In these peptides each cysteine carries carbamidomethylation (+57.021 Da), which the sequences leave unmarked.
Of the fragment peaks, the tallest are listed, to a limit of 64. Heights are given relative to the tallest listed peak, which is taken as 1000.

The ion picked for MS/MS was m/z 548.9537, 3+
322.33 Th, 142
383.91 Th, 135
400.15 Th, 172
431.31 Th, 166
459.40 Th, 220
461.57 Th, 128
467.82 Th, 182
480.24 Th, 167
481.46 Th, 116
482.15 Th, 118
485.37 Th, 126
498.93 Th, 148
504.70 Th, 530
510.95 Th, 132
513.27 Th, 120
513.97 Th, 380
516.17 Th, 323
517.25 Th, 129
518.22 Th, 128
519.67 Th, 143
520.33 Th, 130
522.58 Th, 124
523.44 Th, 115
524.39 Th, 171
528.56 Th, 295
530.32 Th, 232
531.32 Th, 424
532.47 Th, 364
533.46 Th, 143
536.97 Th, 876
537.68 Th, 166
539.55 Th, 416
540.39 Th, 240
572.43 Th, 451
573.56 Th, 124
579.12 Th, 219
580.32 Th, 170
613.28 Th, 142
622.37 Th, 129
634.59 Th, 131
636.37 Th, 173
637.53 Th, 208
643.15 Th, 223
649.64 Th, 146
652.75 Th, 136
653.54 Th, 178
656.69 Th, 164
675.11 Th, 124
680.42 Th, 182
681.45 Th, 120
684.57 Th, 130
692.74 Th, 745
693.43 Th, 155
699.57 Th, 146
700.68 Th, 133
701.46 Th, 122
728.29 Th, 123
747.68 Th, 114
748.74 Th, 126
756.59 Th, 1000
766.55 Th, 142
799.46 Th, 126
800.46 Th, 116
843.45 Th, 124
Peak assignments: {"b4": 459.40, "y9++": 536.97, "b5": 572.43, "b5 isotope": 573.56, "y12++ or b12++": 692.74, "b13++": 756.59, "y13++": 766.55}
Candidate: LFVVIPEEEKQAQD [secure]
Mods: none
Calculated monoisotopic mass: 1643.8407 Da
Explained intensity: 26%
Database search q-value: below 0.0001
Neutral mass: 1643.839 Da

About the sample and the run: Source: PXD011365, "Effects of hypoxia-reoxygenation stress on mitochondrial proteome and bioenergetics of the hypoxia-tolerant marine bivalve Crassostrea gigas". Origin (species): Magallana gigas. Sample details: material: gill mitochondria; extract: phosphoprotein-enriched mitochondrial proteins. The peptides result from digestion with trypsin. Fragment tolerance: 0.5 m/z.